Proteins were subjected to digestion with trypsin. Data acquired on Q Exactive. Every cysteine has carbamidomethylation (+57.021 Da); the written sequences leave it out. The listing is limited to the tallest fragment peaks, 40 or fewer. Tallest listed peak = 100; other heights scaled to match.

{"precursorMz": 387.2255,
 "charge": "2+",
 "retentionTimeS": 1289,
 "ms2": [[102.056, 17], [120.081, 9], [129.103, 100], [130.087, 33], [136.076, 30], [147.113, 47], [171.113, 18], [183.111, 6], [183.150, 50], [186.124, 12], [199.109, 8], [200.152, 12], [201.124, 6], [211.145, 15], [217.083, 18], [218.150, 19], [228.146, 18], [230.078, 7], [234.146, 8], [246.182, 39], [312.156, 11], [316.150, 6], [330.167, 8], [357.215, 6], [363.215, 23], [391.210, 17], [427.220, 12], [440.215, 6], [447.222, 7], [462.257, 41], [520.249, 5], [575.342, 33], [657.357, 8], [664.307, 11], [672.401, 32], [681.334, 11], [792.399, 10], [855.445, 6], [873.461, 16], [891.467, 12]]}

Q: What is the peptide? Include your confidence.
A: TPISEVK [almost certain, 99%]

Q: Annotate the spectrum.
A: 147.113 (y1) | 246.182 (y2) | 462.257 (y4) | 575.342 (y5) | 672.401 (y6) | 199.109 (b2) | 129.103 (y1-H2O) | 130.087 (y1-NH3) | 357.215 (y3-H2O) | 171.113 (a2) | 312.156 (internal ISE-H2O) | 316.150 (internal SEV) | 330.167 (internal ISE) | 427.220 (internal PISE) | 102.056 (imm. E)
Apparently also in the isolation window: RAYESGKVPLNDAK [z=4] - 218.150 (y2) | 228.146 (b2) | 391.210 (b3) | 447.222 (y4) | 657.357 (y6) | 664.307 (b6) | 792.399 (b7) | 891.467 (b8)